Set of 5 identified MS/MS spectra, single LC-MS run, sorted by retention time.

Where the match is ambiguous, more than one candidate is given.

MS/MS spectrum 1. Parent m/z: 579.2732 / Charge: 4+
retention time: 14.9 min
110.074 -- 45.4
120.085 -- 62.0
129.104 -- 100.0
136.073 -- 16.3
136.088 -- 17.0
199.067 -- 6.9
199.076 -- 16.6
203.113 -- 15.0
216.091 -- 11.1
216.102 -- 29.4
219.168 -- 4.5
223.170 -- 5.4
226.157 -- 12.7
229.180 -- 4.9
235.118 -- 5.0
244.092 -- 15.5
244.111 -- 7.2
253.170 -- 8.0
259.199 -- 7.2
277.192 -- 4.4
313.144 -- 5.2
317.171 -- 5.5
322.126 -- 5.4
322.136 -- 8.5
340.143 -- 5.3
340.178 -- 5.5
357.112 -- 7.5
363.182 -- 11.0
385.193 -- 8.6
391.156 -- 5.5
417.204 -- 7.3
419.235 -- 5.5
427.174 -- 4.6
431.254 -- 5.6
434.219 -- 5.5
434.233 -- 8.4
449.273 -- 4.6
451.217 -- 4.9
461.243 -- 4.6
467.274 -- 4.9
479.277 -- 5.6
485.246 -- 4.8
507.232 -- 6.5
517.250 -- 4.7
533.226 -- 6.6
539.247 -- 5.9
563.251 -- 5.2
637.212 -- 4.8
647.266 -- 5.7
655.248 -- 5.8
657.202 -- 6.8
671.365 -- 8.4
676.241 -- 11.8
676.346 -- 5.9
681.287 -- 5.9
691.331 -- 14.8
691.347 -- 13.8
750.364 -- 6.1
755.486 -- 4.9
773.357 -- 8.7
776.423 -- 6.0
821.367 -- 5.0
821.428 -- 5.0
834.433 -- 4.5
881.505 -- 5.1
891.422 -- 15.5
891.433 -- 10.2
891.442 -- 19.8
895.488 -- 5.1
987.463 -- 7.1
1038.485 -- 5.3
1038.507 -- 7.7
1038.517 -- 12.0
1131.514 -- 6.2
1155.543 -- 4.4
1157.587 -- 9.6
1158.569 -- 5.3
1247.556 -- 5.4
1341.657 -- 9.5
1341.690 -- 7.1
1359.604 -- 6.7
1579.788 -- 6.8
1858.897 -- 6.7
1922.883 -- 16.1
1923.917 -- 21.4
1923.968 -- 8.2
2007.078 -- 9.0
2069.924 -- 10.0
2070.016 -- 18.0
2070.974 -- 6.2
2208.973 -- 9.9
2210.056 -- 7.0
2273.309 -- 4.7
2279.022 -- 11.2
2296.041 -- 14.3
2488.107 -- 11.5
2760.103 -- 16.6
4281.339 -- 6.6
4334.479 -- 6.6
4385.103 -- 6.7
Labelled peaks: 363.182 (y3 +SKE), 434.219 (y4 +A), 773.357 (y7 +AHM), 517.250 (y9^2 +LM[Oxidation]), 1247.556 (y11 +VD), 1923.917 (y17), 2070.974 (y18 +F), 244.092 (b2 +NE), 391.156 (b3 +F), 417.204 (y4-NH3), 485.246 (y9-CH4SO^2), 216.102 (a2), 110.074 (immonium H), 136.073 (immonium Y)
Call: NEFGYSNRVVDLM[Oxidation]AHMASKE - very likely
Theoretical neutral mass: 2313.0518 Da
Explained intensity: 18%
Cleavages seen: 7 of 19
Species: Homo sapiens

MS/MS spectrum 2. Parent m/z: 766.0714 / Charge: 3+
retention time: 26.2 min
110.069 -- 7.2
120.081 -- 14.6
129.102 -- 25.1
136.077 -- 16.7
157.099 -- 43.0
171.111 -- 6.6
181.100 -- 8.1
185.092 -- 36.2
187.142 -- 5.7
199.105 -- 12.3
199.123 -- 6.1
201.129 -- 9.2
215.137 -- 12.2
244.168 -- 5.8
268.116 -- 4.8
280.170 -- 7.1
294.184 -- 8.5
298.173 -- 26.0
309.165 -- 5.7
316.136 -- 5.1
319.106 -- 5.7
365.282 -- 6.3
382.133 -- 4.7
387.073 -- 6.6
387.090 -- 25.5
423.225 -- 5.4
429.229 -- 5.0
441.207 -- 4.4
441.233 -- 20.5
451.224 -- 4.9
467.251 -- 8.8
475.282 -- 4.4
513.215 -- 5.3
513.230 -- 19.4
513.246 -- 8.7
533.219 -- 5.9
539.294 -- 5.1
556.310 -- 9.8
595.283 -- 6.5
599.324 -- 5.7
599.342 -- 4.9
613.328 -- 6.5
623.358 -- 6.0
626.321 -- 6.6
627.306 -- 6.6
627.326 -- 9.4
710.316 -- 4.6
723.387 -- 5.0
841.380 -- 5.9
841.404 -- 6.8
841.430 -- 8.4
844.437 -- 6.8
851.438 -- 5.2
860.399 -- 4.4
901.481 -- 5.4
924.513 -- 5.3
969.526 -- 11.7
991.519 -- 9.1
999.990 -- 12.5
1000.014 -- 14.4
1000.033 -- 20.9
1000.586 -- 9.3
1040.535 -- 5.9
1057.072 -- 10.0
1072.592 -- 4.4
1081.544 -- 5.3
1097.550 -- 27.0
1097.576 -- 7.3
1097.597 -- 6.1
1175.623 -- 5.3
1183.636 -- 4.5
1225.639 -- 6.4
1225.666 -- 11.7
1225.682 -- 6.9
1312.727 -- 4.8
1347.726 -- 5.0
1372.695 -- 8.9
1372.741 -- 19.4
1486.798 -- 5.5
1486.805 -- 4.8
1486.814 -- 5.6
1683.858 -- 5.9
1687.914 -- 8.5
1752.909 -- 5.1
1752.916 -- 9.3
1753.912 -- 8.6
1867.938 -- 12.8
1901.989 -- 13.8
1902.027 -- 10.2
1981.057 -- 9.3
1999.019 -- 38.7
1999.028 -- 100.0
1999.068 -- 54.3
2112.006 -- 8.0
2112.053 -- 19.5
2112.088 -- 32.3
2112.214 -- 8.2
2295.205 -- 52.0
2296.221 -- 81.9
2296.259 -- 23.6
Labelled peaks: 513.230 (y4), 626.321 (y5 +L), 841.404 (y8 +GSA), 1040.535 (y10 +AK), 1097.550 (y11 +G), 1225.666 (y12 +K), 613.328 (y12^2), 1372.741 (y13 +F), 844.437 (y15^2 +EW), 1901.989 (y17 +TI), 1999.028 (y18 +P), 1000.014 (y18^2), 2112.088 (y19 +L), 185.092 (b2 +SP), 298.173 (b3 +L), 1981.057 (y18-H2O), 991.519 (y18-NH3^2), 280.170 (b3-H2O), 157.099 (a2), 382.133 (HED internal), 441.233 (PTIE internal), 110.069 (immonium H), 120.081 (immonium F)
Call: SPLPTIEWFKGAKGSALHEDI - near certain
Theoretical neutral mass: 2295.1899 Da
Explained intensity: 35%
Cleavages seen: 11 of 20
Species: Homo sapiens

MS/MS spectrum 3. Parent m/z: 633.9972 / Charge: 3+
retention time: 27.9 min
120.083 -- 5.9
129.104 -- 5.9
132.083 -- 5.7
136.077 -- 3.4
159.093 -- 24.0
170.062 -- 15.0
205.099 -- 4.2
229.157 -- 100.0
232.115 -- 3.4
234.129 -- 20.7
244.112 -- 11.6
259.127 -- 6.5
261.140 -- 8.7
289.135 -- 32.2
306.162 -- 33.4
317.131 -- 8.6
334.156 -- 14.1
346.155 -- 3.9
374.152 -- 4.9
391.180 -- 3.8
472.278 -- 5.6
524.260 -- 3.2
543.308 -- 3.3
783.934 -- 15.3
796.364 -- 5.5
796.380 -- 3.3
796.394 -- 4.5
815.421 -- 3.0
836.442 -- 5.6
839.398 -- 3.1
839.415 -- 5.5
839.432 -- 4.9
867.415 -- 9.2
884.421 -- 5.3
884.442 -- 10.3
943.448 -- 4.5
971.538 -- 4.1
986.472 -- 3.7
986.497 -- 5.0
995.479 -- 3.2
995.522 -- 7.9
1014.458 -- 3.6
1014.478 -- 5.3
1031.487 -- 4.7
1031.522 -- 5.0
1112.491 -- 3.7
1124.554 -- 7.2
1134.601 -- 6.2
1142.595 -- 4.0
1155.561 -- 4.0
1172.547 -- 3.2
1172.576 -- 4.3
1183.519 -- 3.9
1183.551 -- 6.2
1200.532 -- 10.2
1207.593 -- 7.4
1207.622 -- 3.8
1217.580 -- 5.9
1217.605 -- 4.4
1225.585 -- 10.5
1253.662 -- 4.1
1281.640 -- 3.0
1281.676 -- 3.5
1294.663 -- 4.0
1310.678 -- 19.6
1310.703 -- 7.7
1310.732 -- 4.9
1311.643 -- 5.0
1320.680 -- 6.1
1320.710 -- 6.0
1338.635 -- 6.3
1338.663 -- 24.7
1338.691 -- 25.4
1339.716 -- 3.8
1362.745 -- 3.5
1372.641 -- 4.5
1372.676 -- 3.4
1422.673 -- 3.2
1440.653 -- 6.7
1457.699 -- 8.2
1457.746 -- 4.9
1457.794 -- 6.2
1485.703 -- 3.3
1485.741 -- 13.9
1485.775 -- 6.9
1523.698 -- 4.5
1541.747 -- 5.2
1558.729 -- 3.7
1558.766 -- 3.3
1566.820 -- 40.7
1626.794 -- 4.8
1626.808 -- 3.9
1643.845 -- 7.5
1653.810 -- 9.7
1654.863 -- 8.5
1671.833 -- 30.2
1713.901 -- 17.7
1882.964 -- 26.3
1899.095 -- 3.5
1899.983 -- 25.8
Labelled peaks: 229.157 (y2 +PL), 1362.745 (y12), 1566.820 (y14 +GF), 1713.901 (y15 +F), 334.156 (b2 +WF), 391.180 (b3 +G), 1457.699 (b12), 1558.729 (b13 +T), 1671.833 (b14 +I), 839.398 (b6-H2O), 1112.491 (b9-NH3), 1183.519 (b10-NH3), 1311.643 (b11-NH3), 1440.653 (b12-NH3), 1653.810 (b14-H2O), 306.162 (a2), 1643.845 (a14), 1899.983 (precursor), 472.278 (KETI internal), 524.260 (GFYR internal), 120.083 (immonium F), 136.077 (immonium Y), 159.093 (immonium W)
Call: WFGFYRSGQAKETIPL - very likely
Theoretical neutral mass: 1898.9679 Da
Explained intensity: 39%
Cleavages seen: 7 of 15
Species: Homo sapiens

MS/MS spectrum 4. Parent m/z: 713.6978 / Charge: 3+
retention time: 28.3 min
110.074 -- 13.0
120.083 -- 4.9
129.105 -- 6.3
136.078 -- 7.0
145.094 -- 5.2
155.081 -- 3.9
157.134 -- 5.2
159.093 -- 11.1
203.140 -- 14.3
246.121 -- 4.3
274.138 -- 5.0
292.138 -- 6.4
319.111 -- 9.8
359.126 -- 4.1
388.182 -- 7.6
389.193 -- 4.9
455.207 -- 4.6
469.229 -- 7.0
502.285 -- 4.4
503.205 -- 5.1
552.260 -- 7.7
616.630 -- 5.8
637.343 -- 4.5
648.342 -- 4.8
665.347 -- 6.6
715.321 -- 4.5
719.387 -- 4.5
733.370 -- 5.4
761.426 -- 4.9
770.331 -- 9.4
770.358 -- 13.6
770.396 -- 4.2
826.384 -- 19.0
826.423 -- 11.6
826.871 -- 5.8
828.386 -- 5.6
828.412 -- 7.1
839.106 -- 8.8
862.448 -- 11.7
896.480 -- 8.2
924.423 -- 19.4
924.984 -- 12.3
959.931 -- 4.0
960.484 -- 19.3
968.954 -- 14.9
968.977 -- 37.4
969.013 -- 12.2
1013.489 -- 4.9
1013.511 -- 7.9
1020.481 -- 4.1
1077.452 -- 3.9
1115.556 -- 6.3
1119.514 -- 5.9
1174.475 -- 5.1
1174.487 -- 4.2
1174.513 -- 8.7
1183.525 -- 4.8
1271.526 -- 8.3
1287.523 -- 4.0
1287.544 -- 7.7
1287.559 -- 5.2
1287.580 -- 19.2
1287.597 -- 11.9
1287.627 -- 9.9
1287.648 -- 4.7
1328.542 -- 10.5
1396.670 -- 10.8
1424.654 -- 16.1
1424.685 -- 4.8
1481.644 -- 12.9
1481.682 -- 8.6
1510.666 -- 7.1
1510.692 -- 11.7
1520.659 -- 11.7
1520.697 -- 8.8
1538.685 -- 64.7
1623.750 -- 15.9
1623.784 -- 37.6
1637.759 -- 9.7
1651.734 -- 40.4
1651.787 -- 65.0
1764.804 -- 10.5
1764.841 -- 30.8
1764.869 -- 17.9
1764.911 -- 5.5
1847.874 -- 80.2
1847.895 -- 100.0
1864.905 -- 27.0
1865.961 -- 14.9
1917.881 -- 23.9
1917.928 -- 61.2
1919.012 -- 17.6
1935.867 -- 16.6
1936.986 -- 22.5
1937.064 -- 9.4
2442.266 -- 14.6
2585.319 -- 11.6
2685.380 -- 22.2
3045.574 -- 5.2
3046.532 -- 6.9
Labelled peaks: 203.140 (y2 +IA), 1013.489 (y19^2), 502.285 (b5), 665.347 (b6 +Y), 828.412 (b7 +Y), 1287.580 (b11), 1424.654 (b12 +H), 1481.644 (b13 +G), 1538.685 (b14 +G), 1651.787 (b15 +I), 826.384 (b15^2), 1764.841 (b16 +I), 968.977 (b18^2 +TA), 1520.659 (b14-H2O), 1847.895 (b17-H2O), 1510.692 (a14), 1623.784 (a15), 389.193 (PGPH internal), 455.207 (GPHY internal), 552.260 (PGPHY internal), 715.321 (PGPHYY internal), 110.074 (immonium H), 136.078 (immonium Y), 159.093 (immonium W)
Call: LPGPHYYTWGDHGGIITAIA - near certain
Theoretical neutral mass: 2138.0585 Da
Explained intensity: 38%
Cleavages seen: 11 of 19
Species: Homo sapiens

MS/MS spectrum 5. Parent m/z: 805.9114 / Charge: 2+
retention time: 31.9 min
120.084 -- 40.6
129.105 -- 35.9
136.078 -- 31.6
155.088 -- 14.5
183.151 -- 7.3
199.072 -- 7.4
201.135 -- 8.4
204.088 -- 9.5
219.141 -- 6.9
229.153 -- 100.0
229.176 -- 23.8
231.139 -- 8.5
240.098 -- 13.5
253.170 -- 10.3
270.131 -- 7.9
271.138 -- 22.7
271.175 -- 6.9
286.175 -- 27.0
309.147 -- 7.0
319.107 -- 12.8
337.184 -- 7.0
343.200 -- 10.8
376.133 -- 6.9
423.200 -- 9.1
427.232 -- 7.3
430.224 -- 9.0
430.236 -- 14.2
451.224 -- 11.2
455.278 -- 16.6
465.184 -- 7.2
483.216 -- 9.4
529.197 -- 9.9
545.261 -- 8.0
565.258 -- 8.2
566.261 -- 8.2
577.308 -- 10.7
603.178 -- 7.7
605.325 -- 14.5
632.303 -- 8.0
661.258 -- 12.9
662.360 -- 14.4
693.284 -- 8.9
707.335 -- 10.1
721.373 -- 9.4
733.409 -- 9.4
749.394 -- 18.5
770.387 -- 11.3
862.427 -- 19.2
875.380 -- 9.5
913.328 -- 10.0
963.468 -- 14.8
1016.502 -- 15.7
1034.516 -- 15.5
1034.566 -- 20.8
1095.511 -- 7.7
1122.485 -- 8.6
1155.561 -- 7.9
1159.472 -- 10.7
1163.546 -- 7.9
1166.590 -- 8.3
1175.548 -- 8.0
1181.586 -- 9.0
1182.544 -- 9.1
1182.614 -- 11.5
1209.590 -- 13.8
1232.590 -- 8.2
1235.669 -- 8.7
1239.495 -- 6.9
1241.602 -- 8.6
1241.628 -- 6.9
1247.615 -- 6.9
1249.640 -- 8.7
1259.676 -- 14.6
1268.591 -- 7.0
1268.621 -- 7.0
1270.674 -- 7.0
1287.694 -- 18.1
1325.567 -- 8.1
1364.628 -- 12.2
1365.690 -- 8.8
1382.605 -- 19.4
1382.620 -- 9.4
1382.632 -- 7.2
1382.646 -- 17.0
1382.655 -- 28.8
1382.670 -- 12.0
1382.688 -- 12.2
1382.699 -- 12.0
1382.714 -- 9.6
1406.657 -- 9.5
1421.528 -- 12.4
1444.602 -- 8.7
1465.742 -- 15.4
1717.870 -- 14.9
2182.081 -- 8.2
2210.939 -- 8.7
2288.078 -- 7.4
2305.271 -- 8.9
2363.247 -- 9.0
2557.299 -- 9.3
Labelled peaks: 229.153 (y2 +PL), 286.175 (y3 +G), 343.200 (y4 +G), 430.224 (y5 +S), 577.308 (y6 +F), 749.394 (y8 +TA), 662.360 (b6), 862.427 (b8 +AE), 963.468 (b9 +T), 1034.516 (b10 +A), 1181.586 (b11 +F), 1268.621 (b12 +S), 1382.655 (b14 +GG), 199.072 (b2-H2O), 423.200 (b8-NH3^2), 1016.502 (b10-H2O), 1364.628 (b14-H2O)
Call: ESGFKIAETAFSGGPL - near certain
Theoretical neutral mass: 1609.7988 Da
Explained intensity: 26%
Cleavages seen: 8 of 15
Species: Homo sapiens

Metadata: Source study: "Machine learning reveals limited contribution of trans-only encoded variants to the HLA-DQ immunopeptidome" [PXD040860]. The sample comes from Homo sapiens. Sample details: run type: fraction series; strain: IHW09090; material: HLA-homozygous B lymphoblastoid cells; medium: RPMI with 15% fetal bovine serum and sodium pyruvate; extract: HLA-DQ-bound peptides (SPVL3 antibody affinity eluate); fraction: RP-HPLC fraction 24. The spectra come from peptides that were not subjected to protease digestion. The instrument used was TripleTOF 5600.